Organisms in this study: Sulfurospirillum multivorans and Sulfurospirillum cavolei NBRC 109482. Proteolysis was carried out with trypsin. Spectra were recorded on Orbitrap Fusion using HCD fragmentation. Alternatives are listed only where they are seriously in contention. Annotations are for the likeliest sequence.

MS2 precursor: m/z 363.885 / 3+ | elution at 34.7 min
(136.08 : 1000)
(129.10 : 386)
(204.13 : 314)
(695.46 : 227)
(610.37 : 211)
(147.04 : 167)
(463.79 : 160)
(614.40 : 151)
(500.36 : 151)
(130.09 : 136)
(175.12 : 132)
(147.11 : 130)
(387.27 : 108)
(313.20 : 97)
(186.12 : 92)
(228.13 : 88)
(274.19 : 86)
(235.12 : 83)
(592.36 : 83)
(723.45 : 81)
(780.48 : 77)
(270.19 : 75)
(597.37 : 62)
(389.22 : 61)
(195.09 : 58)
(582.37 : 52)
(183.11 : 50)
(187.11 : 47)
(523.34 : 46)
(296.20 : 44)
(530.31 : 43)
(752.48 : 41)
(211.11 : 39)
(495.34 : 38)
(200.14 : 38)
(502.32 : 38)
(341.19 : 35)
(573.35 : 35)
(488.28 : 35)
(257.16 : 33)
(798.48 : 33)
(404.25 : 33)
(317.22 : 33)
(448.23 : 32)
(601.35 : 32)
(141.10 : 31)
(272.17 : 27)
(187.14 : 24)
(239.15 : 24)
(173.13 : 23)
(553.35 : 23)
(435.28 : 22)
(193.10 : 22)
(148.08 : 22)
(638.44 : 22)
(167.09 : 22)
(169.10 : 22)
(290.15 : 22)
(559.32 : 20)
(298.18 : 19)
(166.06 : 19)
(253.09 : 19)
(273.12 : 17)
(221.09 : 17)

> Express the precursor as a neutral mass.
Taking the proton mass 1.00728 off the m/z and then multiplying by 3 gives 1088.633 Da.

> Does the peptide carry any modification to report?
No.

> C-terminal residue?
K, that is, lysine.

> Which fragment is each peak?
y1 +K (147.11), y2 +G (204.13), y3 +I (317.22), y4 +S (404.25), y8(2+) (435.28), y9(2+) +G (463.79), b2 +YG (221.09), y1-H2O (129.10), y1-NH3 (130.09), y2-H2O (186.12), y2-NH3 (187.11), y7-H2O (752.48), a2 (193.10), internal PLS (298.18), internal GVR (313.20), imm(Y) (136.08)

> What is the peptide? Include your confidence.
YGVRPLSIGK
Probability: 0.99